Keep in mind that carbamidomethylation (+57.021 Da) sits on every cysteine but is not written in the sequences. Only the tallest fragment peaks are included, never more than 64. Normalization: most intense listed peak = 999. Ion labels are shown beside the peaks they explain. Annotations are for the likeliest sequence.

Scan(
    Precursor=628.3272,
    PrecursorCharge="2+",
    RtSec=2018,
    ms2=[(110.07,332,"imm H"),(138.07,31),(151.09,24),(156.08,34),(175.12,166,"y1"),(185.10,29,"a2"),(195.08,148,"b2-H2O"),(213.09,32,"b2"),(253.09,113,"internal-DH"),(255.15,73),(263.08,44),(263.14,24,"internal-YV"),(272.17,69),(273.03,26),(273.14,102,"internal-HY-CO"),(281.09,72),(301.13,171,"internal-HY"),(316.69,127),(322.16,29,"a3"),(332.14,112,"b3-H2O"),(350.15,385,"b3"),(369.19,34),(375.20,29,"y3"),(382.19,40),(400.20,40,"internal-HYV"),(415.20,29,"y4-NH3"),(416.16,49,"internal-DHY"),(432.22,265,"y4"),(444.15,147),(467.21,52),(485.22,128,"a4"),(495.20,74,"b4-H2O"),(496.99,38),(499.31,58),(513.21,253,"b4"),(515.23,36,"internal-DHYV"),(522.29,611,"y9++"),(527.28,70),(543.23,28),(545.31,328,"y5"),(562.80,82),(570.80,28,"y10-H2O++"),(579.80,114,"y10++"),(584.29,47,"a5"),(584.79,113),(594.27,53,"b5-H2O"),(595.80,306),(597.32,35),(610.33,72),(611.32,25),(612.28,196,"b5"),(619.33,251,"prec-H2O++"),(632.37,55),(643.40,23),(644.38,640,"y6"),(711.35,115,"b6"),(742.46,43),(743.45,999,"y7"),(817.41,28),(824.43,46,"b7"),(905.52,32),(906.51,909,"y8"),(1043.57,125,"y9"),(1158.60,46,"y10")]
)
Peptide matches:
- PDHYVVIGAQ[Deamidated]R (99%)
Modified residues: deamidation on Q10 | Chemical formula: C56H86N16O17 | Precursor mass error: +3.3 ppm | Backbone bonds with an ion: 9 of 10 | Protein match: Transferrin receptor protein 2 (TFR2, Q9UP52) | Residues: 423-433 | Species: Homo sapiens | Neutral mass: 1254.640 Da | Stretches of unproven order: A9-Q10

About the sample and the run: Sample from Homo sapiens. The spectra were recorded with HCD fragmentation.